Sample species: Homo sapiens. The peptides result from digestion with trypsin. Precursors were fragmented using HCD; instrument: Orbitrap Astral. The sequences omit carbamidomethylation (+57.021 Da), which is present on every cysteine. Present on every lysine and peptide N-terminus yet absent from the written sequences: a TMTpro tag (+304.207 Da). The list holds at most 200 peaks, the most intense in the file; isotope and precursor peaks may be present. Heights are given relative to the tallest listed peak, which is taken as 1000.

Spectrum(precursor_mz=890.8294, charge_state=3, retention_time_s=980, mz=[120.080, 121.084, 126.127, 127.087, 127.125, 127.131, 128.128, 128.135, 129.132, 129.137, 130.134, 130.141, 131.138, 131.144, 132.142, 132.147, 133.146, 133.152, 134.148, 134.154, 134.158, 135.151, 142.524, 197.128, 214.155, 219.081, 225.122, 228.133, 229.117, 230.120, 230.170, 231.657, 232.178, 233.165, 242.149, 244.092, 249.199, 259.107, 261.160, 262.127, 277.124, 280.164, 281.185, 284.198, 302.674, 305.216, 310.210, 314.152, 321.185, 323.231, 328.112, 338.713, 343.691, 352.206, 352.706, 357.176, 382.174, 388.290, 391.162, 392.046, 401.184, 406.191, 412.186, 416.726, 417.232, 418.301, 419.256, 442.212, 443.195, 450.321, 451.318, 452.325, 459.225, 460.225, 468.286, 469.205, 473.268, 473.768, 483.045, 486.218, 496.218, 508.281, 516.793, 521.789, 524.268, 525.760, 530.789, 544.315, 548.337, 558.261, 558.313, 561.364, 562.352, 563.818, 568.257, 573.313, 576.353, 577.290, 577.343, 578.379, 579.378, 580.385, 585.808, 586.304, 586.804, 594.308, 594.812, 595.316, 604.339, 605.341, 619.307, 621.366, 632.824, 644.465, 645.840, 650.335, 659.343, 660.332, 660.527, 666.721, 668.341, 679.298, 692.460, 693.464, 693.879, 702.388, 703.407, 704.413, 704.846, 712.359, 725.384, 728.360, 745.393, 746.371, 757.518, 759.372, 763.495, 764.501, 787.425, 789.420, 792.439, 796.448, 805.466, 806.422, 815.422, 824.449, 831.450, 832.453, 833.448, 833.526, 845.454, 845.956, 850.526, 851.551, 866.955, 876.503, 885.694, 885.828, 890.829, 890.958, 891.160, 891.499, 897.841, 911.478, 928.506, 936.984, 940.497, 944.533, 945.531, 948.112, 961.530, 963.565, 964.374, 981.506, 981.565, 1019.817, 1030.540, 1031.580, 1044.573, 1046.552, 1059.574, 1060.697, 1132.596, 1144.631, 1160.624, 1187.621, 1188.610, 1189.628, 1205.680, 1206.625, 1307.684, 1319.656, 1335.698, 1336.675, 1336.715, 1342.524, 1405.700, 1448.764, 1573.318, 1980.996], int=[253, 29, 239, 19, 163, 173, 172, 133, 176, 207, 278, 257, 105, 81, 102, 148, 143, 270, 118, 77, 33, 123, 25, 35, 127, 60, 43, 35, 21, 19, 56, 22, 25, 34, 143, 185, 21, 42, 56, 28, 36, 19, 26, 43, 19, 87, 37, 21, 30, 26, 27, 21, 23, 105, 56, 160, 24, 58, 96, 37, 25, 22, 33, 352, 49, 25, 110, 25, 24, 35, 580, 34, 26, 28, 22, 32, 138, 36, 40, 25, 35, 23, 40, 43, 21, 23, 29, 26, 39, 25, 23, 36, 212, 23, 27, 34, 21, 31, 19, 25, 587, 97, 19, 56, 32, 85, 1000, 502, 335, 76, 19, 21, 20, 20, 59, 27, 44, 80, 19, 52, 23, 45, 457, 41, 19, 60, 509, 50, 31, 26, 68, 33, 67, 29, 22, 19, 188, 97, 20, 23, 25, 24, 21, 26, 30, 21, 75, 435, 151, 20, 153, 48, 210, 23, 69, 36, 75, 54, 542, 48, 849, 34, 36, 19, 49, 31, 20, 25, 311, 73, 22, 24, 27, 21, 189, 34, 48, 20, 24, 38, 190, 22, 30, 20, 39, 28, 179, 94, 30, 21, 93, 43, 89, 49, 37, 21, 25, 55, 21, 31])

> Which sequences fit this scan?
NGQVELNEFLQLMSAIQK
Conf.: 0.99

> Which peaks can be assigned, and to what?
120.08 [F immonium], 121.08 [F immonium isotope], 126.13 [reporter], 127.13 [reporter], 127.13 [reporter], 128.13 [reporter], 128.14 [reporter], 129.13 [reporter], 129.14 [reporter], 130.13 [reporter], 130.14 [reporter], 131.14 [reporter], 131.14 [reporter], 132.14 [reporter], 132.15 [reporter], 133.15 [reporter], 133.15 [reporter], 134.15 [reporter], 134.15 [reporter], 134.16 [reporter], 135.15 [reporter], 214.16 [int. LQ-CO], 219.08 [int. MS], 228.13 [int. QV], 229.12 [int. VE], 233.17 [int. FL-CO], 242.15 [int. LQ], 244.09 [int. NE], 261.16 [int. FL], 305.22 [intact tag], 357.18 [int. QVE], 391.16 [int. NEF], 419.26 [b1], 451.32 [y1], 452.33 [y1 isotope], 486.22 [int. ELNE], 561.36 [y2-H2O], 562.35 [y2-NH3], 579.38 [y2], 580.39 [y2 isotope], 604.34 [b3], 605.34 [b3 isotope], 692.46 [y3], 693.46 [y3 isotope], 703.41 [b4], 704.41 [b4 isotope], 763.50 [y4], 764.50 [y4 isotope], 815.42 [b5-NH3], 832.45 [b5], 850.53 [y5], 890.83 [parent 3+], 891.16 [parent 3+ isotope], 891.50 [parent 3+ 2nd isotope], 928.51 [b6-NH3], 945.53 [b6], 963.57 [y6-H2O], 981.57 [y6], 1031.58 [a7], 1059.57 [b7], 1160.62 [a8], 1188.61 [b8], 1205.68 [y8-NH3], 1307.68 [a9], 1335.70 [b9], 1448.76 [b10]

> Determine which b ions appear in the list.
b1, b3, b4, b5, b6, b7, b8, b9 and b10.

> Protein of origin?
Glycerol-3-phosphate dehydrogenase, mitochondrial (GPD2, P43304), residues 676 to 693.